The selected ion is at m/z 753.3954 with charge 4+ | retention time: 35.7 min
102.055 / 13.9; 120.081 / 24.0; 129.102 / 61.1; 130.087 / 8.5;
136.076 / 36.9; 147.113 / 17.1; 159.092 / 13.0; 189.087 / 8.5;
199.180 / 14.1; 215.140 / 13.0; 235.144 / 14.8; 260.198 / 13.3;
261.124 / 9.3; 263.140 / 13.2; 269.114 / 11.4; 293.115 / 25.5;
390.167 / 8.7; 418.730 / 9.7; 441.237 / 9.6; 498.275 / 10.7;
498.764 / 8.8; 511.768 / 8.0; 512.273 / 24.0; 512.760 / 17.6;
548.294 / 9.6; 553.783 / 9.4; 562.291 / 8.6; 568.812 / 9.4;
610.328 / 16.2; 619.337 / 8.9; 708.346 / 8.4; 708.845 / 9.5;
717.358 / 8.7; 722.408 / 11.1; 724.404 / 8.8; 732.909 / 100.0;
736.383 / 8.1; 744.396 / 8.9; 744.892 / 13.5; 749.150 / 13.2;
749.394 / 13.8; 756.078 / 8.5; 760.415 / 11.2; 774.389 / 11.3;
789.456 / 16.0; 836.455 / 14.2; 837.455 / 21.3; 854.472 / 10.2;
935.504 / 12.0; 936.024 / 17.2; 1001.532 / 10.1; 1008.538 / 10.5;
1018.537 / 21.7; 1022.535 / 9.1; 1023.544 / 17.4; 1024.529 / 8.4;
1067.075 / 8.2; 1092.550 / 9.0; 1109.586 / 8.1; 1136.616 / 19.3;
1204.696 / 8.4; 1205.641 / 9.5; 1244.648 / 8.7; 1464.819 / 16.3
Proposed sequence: ENKGKLENEVYEIPYEQDFKIALLK (confidence 90%)
Chemical formula: C138H216N32O43
From protein: S-inosyl-L-homocysteine hydrolase (ahcY, Q6LYR8)
Protein's organism: Methanococcus maripaludis
Observed mass: 3009.552 Da
Fragment assignments: a1 102.055; Imm-F 120.081; y1-H2O 129.102; y1-NH3 130.087; Imm-Y 136.076; y1 147.113; y2 260.198; PYE internal 390.167; b9-H2O++ 512.760; b10-H2O++ 562.291; b12-H2O++ 708.346; b12-NH3++ 708.845; b12++ 717.358; y12-NH3++ 724.404; y12++ 732.909; p-NH3++++ 749.150; y13++ 789.456; y15++ 935.504; y10 1204.696; y12 1464.819

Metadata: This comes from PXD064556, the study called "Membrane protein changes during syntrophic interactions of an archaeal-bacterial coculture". The study covers Nitratidesulfovibrio vulgaris str. Hildenborough and Methanococcus maripaludis S2. The sample: treatment: monoculture; material: whole cells; medium: CCMA medium, anaerobic, 37 °C; time: stationary phase. The protein sample was treated with trypsin for digestion. These are HCD spectra acquired on Orbitrap Exploris 480.